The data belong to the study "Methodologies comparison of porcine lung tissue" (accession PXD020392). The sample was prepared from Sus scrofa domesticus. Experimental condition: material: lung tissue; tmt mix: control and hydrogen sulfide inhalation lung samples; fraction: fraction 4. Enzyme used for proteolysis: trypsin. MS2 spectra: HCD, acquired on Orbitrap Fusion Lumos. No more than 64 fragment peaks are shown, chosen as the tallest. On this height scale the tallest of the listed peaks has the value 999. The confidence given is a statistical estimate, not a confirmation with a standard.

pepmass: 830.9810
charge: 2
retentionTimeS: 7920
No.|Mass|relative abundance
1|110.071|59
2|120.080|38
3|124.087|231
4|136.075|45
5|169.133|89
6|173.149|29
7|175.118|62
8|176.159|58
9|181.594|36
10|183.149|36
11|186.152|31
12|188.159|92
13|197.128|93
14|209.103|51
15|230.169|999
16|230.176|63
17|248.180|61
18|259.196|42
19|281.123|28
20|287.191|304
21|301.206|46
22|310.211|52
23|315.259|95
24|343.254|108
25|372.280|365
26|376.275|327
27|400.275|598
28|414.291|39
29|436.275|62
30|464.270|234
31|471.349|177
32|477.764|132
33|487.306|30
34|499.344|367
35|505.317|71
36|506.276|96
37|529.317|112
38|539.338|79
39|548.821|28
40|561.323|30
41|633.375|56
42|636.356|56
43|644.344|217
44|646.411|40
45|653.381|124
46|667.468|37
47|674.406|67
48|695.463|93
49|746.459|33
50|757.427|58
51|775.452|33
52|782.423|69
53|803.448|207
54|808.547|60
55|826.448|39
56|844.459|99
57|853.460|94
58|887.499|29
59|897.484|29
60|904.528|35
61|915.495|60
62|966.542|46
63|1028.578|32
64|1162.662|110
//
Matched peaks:
| m/z | ion |
|---|---|
| 376.275 | y1 |
| 505.317 | y2 |
| 633.375 | y3 |
| 746.459 | y4 |
| 904.528 | y6 |
| 343.254 | b1 |
| 414.291 | b2 |
| 529.317 | b3 |
| 644.344 | b4 |
| 757.427 | b5 |
| 844.459 | b6 |
| 915.495 | b7 |
| 1028.578 | b8 |
| 487.306 | y2-18 |
| 887.499 | y6-17 |
| 826.448 | b6-18 |
| 897.484 | b7-18 |
| 315.259 | a1 |
| 230.169 | intact tag |
Call: [+229.1629]-LADDLSALQEK[+229.1629]
Chance of being right: 0.99
Formula: C67[13C]8H127N15[15N]2O24 | Theoretical neutral mass: 1659.9449 Da | Error: +1.5 ppm | Matched intensity: 34% | Cleavages seen: 10 of 10 | Species: Sus scrofa | Observed mass: 1659.947 Da